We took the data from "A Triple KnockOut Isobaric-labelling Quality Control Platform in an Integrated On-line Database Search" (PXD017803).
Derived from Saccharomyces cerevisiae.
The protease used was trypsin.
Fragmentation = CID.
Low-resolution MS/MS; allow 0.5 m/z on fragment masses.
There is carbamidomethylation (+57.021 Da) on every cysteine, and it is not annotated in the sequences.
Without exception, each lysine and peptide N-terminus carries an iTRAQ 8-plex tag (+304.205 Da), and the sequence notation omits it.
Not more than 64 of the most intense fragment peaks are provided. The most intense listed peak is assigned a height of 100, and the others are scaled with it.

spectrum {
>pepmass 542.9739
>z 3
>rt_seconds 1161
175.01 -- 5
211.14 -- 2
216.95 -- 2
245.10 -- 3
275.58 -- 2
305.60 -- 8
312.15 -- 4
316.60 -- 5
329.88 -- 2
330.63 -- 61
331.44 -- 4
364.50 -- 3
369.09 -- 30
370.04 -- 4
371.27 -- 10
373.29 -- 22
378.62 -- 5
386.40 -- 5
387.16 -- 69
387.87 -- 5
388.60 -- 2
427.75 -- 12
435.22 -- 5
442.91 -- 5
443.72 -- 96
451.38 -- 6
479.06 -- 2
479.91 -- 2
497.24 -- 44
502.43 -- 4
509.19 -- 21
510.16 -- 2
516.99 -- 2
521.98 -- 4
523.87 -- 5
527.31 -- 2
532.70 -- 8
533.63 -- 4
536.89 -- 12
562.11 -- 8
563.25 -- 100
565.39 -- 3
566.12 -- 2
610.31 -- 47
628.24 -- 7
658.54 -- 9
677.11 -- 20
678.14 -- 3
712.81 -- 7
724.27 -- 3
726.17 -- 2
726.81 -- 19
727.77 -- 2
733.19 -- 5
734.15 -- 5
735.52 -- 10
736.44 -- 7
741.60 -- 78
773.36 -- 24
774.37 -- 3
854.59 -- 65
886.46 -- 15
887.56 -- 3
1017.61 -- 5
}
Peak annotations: y1 at 175.01, y5²⁺ at 305.60, y2 at 312.15, b4²⁺ at 330.63, y3 at 369.09, y3 M+1 at 370.04, y6²⁺ at 371.27, b5²⁺ at 387.16, y7²⁺ at 427.75, b6²⁺ at 443.72, y4 at 497.24, b7²⁺ at 509.19, y9²⁺ at 532.70, p-H2O³⁺ at 536.89, b3 at 563.25, y5 at 610.31, b10²⁺ at 658.54, y6-NH3 at 724.27, b11²⁺ at 726.81, b5 at 773.36, b5 M+1 at 774.37, y7 at 854.59, b6 at 886.46, b6 M+1 at 887.56, b7 at 1017.61
Candidates: {"SGNPLLMLQGHR": "confident, 99%"}
Mods: only the fixed ones
Elemental formula: C63[13C]7H119N22[15N]O19S
Bonds covered: 9 of 11
Protein match: General transcriptional corepressor TUP1 (TUP1, P16649)
Location: 661-672